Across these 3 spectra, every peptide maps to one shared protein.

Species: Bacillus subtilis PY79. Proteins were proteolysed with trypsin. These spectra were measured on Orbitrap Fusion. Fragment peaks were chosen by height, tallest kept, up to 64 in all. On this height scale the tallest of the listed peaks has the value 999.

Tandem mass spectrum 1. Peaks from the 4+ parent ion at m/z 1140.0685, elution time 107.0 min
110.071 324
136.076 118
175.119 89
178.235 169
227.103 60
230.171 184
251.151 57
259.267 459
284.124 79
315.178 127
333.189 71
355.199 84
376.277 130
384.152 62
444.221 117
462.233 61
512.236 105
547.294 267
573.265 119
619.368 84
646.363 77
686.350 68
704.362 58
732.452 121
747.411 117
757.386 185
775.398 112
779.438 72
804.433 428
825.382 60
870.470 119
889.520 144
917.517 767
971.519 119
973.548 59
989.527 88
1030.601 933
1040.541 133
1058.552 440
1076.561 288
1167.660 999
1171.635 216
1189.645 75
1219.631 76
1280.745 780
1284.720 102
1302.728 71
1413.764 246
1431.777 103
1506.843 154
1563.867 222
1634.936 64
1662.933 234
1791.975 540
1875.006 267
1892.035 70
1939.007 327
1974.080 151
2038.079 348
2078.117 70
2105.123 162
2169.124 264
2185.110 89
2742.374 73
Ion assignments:
- 175.119: y1 +R
- 333.189: y3 +GT
- 462.233: y4 +E
- 704.362: y6 +IE
- 775.398: y7 +A
- 989.527: y9 +TI
- 1076.561: y10 +S
- 1189.645: y11 +I
- 1302.728: y12 +L
- 1431.777: y13 +E
- 547.294: b3 +(tmt)-TTD
- 646.363: b4 +V
- 747.411: b5 +T
- 804.433: b6 +G
- 917.517: b7 +I
- 1030.601: b8 +I
- 1167.660: b9 +H
- 1280.745: b10 +L
- 1506.843: b12 +PE
- 1563.867: b13 +G
- 1662.933: b14 +V
- 1791.975: b15 +E
- 1939.007: b16 +M(ox)
- 2038.079: b17 +V
- 2169.124: b18 +M
- 315.178: y3-H2O
- 444.221: y4-H2O
- 573.265: y5-H2O
- 686.350: y6-H2O
- 757.386: y7-H2O
- 870.470: y8-H2O
- 971.519: y9-H2O
- 1058.552: y10-H2O
- 1171.635: y11-H2O
- 1284.720: y12-H2O
- 1413.764: y13-H2O
- 1875.006: b16-CH4SO
- 1974.080: b17-CH4SO
- 2105.123: b18-CH4SO
- 889.520: a7
- 1634.936: a14
- 227.103: int. PE
- 251.151: int. IH
- 284.124: int. PEG
- 384.152: int. PGDN
- 512.236: int. PEGVE
- 110.071: immonium H
- 230.171: cleaved tag
Candidates, best first:
1) (tmt)-TTDVTGIIHLPEGVEM(ox)VMPGDNTEMNVELISTIAIEEGTR - 0.95

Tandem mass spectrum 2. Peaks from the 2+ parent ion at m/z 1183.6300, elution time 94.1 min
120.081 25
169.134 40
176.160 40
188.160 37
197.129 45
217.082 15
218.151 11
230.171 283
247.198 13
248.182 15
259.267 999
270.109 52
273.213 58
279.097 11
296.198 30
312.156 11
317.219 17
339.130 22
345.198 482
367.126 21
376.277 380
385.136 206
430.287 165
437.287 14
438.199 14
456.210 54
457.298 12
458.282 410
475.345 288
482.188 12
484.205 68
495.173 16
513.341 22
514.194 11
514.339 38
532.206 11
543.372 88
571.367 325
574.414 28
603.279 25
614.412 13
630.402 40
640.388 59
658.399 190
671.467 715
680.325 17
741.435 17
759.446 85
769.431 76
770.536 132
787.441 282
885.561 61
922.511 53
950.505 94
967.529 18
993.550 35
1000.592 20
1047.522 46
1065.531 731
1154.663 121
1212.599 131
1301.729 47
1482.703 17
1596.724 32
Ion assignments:
- 376.277: y1 +K(tmt)
- 475.345: y2 +V
- 574.414: y3 +V
- 671.467: y4 +P
- 770.536: y5 +V
- 885.561: y6 +D
- 1000.592: y7 +D
- 1154.663: y9 +PG
- 1301.729: y10 +F
- 345.198: b1 +(tmt)-D
- 458.282: b2 +L
- 571.367: b3 +L
- 658.399: b4 +S
- 787.441: b5 +E
- 950.505: b6 +Y
- 1065.531: b7 +D
- 1212.599: b8 +F
- 1596.724: b12
- 640.388: b4-H2O
- 769.431: b5-H2O
- 1047.522: b7-H2O
- 430.287: a2
- 543.372: a3
- 630.402: a4
- 759.446: a5
- 922.511: a6
- 169.134: int. VP-CO
- 197.129: int. VP
- 217.082: int. SE
- 270.109: int. PGD
- 279.097: int. YD
- 296.198: int. VPV
- 312.156: int. DVP
- 385.136: int. PGDD
- 484.205: int. PGDDV
- 495.173: int. SEYD
- 120.081: immonium F
- 230.171: cleaved tag
Candidates, best first:
1) (tmt)-DLLSEYDFPGDDVPVVK(tmt) - 0.99

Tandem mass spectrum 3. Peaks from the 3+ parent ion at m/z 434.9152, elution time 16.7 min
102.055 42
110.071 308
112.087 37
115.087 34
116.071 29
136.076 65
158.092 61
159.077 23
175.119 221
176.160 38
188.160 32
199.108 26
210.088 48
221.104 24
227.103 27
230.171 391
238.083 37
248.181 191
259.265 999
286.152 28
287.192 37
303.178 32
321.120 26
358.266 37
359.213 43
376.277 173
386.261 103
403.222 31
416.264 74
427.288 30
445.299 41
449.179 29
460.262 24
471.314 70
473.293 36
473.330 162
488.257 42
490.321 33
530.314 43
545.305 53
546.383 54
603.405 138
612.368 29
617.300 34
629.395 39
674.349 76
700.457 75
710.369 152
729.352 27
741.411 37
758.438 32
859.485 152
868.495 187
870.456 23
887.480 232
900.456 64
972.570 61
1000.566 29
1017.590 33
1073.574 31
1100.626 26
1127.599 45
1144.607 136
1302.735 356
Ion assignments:
- 175.119: y1 +R
- 303.178: y2 +Q
- 416.264: y3 +I
- 545.305: y4 +E
- 674.349: y5 +E
- 287.192: b1 +(tmt)-G
- 386.261: b2 +V
- 473.293: b3 +S
- 629.395: b4 +R
- 758.438: b5 +E
- 887.480: b6 +E
- 1000.566: b7 +I
- 158.092: y1-NH3
- 286.152: y2-NH3
- 900.456: y7-NH3
- 612.368: b4-NH3
- 741.411: b5-NH3
- 870.456: b6-NH3
- 358.266: a2
- 445.299: a3
- 859.485: a6
- 972.570: a7
- 1302.735: precursor
- 102.055: immonium E
- 112.087: immonium R-NH3
- 230.171: cleaved tag
Candidates, best first:
1) (tmt)-GVSREEIQR - 0.99

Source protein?
Elongation factor Tu (tuf, P33166).

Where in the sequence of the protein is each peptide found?
DLLSEYDFPGDDVPVVK (157-173), GVSREEIQR (283-291), TTDVTGIIHLPEGVEMVMPGDNTEMNVELISTIAIEEGTR (337-376).

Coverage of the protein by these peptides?
17% (66 of 396 residues).